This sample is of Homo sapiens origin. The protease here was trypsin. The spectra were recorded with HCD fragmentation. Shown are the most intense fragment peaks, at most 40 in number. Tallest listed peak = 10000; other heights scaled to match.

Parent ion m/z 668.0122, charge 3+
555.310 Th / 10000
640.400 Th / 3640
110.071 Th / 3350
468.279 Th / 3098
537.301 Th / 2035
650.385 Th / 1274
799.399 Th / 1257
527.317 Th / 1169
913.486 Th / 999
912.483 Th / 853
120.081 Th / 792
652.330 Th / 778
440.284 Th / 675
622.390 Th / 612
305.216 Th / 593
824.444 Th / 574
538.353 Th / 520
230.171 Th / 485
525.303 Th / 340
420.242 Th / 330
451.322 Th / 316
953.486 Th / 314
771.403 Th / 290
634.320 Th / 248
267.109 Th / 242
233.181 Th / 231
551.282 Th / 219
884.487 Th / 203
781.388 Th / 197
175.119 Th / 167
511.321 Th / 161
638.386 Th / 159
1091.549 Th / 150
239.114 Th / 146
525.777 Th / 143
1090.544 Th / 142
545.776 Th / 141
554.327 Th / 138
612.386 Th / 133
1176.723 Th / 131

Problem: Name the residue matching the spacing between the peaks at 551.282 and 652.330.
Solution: Difference 101.048, in line with threonine (T) (residue mass 101.048).

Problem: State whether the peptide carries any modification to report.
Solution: Yes, it bears a TMTpro tag on the N-terminus and a TMTpro tag on K12.

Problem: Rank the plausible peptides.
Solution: (tmtpro)-DMTFLHEGNDSK(tmtpro) (very strong)

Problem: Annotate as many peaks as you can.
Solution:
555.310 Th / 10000 [none]
640.400 Th / 3640 [none]
110.071 Th / 3350 [immonium H]
468.279 Th / 3098 [none]
537.301 Th / 2035 [none]
650.385 Th / 1274 [none]
799.399 Th / 1257 [b4]
527.317 Th / 1169 [none]
913.486 Th / 999 [none]
912.483 Th / 853 [b5]
120.081 Th / 792 [immonium F]
652.330 Th / 778 [b3]
440.284 Th / 675 [none]
622.390 Th / 612 [none]
305.216 Th / 593 [tag ion]
824.444 Th / 574 [y5]
538.353 Th / 520 [y2]
230.171 Th / 485 [none]
525.303 Th / 340 [none]
420.242 Th / 330 [b1]
451.322 Th / 316 [y1]
953.486 Th / 314 [y6]
771.403 Th / 290 [a4]
634.320 Th / 248 [b3-H2O]
267.109 Th / 242 [none]
233.181 Th / 231 [none]
551.282 Th / 219 [b2]
884.487 Th / 203 [a5]
781.388 Th / 197 [b4-H2O]
175.119 Th / 167 [none]
511.321 Th / 161 [none]
638.386 Th / 159 [none]
1091.549 Th / 150 [y7 M+1]
239.114 Th / 146 [none]
525.777 Th / 143 [none]
1090.544 Th / 142 [y7]
545.776 Th / 141 [y7++]
554.327 Th / 138 [none]
612.386 Th / 133 [none]
1176.723 Th / 131 [none]

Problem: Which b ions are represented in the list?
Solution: b1, b2, b3, b4 and b5.

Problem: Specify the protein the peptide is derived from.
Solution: Rap guanine nucleotide exchange factor 6 (RAPGEF6, Q8TEU7), residues 1019 to 1030.

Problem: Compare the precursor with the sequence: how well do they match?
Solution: Using the theoretical m/z of 668.0114, one obtains an error of +1.2 ppm.

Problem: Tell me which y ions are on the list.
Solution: y1, y2, y5, y6 and y7.